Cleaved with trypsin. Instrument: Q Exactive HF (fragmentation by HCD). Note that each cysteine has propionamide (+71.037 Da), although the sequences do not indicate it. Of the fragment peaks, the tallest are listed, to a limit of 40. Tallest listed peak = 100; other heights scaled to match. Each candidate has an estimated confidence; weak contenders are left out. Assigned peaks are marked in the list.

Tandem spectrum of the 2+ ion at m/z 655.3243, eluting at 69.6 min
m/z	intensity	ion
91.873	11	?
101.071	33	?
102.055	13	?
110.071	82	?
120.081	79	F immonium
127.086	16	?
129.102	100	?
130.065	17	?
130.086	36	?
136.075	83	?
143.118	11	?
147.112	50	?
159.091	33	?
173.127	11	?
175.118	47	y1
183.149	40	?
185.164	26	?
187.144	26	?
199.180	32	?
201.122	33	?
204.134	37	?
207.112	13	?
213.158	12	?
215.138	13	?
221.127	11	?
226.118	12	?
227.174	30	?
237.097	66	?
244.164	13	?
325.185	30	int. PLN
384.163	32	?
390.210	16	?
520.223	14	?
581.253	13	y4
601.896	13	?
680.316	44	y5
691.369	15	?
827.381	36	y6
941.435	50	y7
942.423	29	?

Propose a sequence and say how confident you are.
TGPLNFVTCMR
Reliability: 99%

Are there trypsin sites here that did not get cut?
Missed cleavages: none.

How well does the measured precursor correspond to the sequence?
That is an error of +1.7 ppm, since the calculated m/z is 655.3232.